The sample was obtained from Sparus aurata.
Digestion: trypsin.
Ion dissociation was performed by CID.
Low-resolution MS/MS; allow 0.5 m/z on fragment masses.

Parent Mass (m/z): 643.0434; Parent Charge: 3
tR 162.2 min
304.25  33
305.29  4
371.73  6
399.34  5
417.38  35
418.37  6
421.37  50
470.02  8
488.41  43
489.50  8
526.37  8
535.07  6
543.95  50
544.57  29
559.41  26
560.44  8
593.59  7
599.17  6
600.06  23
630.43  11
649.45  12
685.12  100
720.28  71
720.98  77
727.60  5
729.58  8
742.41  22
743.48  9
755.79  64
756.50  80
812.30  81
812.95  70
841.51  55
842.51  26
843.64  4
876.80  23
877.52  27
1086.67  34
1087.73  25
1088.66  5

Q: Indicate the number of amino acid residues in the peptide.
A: It has 16 residues.

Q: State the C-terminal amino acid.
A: That is arginine (R).

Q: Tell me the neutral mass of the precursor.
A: 1926.108 Da; that is (m/z − 1.00728) times 3.

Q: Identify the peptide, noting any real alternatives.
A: (+229.16)-GIDQVVPLFVAAALER - near certain

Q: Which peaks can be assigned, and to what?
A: 304.25 = y2+; 399.34 = y3-H2O+; 417.38 = y3+; 418.37 = y3+ isotope; 421.37 = b6++; 470.02 = b7++; 488.41 = y4+; 489.50 = y4+ isotope; 526.37 = b8++; 535.07 = y10-H2O++; 543.95 = y10++; 559.41 = y5+; 560.44 = y5+ isotope; 593.59 = y11++; 600.06 = b9++; 630.43 = y6+; 649.45 = b10++; 685.12 = b11++; 720.28 = b12++; 729.58 = y7+; 742.41 = b5+; 743.48 = b5+ isotope; 755.79 = b13++ or y14-H2O++; 812.95 = b14++; 841.51 = b6+; 842.51 = b6+ isotope; 1086.67 = y10+; 1087.73 = y10+ isotope